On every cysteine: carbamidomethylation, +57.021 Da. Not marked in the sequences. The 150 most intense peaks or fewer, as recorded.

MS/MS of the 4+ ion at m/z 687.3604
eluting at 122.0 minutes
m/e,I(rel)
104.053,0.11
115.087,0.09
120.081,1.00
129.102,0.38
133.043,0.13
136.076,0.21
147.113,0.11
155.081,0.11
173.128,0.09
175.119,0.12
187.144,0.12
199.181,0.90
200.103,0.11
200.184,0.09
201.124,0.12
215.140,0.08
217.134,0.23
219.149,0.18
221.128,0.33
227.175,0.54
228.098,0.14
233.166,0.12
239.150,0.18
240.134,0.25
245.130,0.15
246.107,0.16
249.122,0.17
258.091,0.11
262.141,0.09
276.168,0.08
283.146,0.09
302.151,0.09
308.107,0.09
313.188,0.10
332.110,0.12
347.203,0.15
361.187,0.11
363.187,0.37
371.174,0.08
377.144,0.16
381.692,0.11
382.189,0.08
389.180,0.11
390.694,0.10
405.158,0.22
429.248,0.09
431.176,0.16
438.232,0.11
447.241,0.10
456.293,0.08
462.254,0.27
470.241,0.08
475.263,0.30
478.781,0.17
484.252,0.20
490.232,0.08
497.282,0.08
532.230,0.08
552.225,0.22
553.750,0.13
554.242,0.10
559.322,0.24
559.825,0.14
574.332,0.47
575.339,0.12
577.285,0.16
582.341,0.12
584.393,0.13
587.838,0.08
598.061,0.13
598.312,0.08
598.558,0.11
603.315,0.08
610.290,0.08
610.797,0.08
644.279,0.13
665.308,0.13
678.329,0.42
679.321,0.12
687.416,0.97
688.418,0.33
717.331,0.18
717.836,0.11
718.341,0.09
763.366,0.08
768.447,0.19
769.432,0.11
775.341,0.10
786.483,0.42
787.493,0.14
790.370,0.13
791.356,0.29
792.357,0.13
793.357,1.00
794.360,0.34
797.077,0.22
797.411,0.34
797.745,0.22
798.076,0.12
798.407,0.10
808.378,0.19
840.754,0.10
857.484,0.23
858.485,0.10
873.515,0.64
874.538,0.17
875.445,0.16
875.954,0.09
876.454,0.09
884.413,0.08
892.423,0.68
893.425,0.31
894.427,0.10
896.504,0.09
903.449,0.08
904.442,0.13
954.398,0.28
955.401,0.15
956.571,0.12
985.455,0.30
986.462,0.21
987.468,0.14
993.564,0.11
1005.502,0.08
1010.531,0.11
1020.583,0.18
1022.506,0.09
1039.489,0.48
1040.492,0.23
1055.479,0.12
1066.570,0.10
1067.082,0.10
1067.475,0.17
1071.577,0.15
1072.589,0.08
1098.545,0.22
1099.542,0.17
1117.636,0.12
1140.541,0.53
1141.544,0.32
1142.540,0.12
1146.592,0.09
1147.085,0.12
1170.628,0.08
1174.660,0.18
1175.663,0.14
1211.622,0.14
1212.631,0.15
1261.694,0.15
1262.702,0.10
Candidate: LIMPCLDSDRIYVVDVGTDKLAPR, 90%
Modified residues: only the fixed ones
Calculated mass: 2745.4194 Da
Precursor error: -2.5 ppm
Share of listed intensity explained: 17%
Backbone bonds with an ion: 10 of 23
Measured neutral mass: 2745.412 Da
Stretches of unproven order: L6-V14, G17-D19, L21-P23
Identified fragments: y1 = 175.119; y4 = 456.293; y5 = 584.393; y8 = 857.484; y8 2+ = 429.248; y9 2+ = 478.781; y10 = 1071.577; y19 2+ = 1066.570; y20 2+ = 1146.592; y21 3+ = 797.077; y21 4+ = 598.061; y22 3+ = 840.754; b2 = 227.175; a2 = 199.181; imm(M) = 104.053; imm(C(cam)) = 133.043; imm(Y) = 136.076; a2 13C = 200.184; y21 4+ 13C = 598.312; y21 4+ 13C2 = 598.558; y21 3+ 13C = 797.411; y21 3+ 13C2 = 797.745; y21 3+ 13C3 = 798.076; y8 13C = 858.485; y10 13C = 1072.589; y20 2+ 13C = 1147.085
Probably mixed in: SGTIFDNILITDDVAHAEK/3 at m/z 687.02, with y1 = 147.113; b3 = 246.107; y4 = 484.252; y8 = 884.413; y9 = 985.455; y10 = 1098.545; y11 = 1211.622

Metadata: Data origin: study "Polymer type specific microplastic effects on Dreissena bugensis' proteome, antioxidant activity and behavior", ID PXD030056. The sample originates from Dreissena rostriformis bugensis. Recorded for this sample: material: digestive gland. enzyme=trypsin. Note that the instrument was Q Exactive HF-X.